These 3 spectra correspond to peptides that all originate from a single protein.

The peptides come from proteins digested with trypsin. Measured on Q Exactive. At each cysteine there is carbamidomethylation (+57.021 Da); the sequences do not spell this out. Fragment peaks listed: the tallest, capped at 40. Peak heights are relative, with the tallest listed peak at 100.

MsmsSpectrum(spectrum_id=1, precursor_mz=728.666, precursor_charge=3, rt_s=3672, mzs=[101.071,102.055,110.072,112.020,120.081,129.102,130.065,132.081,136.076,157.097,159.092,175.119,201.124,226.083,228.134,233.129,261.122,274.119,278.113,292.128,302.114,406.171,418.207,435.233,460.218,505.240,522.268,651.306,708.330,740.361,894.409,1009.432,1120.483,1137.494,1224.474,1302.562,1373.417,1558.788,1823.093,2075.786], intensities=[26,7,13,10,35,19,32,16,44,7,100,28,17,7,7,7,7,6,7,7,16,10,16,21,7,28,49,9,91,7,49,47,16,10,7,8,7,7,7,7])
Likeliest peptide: AGVNYQWDIQDWGESPYR (high)
Matched peaks: 101.071 a2, 102.055 imm E, 129.102 internal GV-CO, 136.076 imm Y, 157.097 internal GV, 159.092 imm W, 175.119 y1, 228.134 b3, 233.129 internal PY-CO, 261.122 internal PY, 274.119 internal WD-CO, 278.113 internal NY, 292.128 internal YQ, 302.114 internal WD, 406.171 internal NYQ, 418.207 y3-NH3, 435.233 y3, 505.240 b5, 522.268 y4, 651.306 y5, 708.330 y6, 894.409 y7, 1009.432 y8, 1137.494 y9

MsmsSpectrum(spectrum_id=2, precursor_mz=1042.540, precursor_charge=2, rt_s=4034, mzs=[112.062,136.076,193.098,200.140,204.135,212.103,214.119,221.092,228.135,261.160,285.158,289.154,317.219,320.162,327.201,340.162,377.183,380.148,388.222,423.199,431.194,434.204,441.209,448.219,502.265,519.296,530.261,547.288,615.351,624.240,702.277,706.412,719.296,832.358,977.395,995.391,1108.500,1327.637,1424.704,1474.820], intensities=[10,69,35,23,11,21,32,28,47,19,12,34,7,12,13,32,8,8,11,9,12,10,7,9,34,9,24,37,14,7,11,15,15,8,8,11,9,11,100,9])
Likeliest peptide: GYVNLIPNQTYDFELLGK (high)
Matched peaks: 136.076 imm Y, 193.098 a2, 200.140 internal NL-CO, 204.135 y2, 212.103 internal PN, 214.119 internal VN, 221.092 b2, 228.135 internal NL, 317.219 y3, 320.162 b3, 327.201 internal VNL, 340.162 internal PNQ, 377.183 internal YVN, 380.148 internal TYD, 434.204 b4, 441.209 internal PNQT, 519.296 a5, 530.261 b5-NH3, 547.288 b5, 706.412 y6, 719.296 internal PNQTYD, 1424.704 y12

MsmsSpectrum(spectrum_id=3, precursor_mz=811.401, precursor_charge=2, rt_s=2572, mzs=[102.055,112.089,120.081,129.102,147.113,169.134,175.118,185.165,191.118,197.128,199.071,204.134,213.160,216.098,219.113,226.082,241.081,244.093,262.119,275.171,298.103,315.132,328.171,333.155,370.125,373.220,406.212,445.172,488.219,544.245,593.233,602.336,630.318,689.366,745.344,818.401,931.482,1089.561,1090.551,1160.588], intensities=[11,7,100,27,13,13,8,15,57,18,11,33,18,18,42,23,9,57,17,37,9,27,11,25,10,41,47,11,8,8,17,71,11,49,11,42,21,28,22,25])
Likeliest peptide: AFNEAGTIESPVMAGK (high)
Matched peaks: 102.055 imm E, 120.081 imm F, 129.102 y1-H2O, 147.113 y1, 169.134 internal PV-CO, 191.118 a2, 197.128 internal PV, 204.134 y2, 216.098 internal NE-CO, 219.113 b2, 226.082 internal NE-H2O, 244.093 internal NE, 262.119 internal FN, 275.171 y3, 315.132 internal NEA, 328.171 internal PVM, 333.155 b3, 406.212 y4, 445.172 b4-NH3, 602.336 y6, 689.366 y7, 818.401 y8, 931.482 y9, 1089.561 y11, 1160.588 y12

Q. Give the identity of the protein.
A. Dentilisin component prcA like protein (prcA, S5ZVT0, Treponema pedis).

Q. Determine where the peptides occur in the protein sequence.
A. GYVNLIPNQTYDFELLGK (68-85), AFNEAGTIESPVMAGK (382-397), AGVNYQWDIQDWGESPYR (544-561).

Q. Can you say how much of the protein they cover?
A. Coverage: 52 of 603 residues, 9%.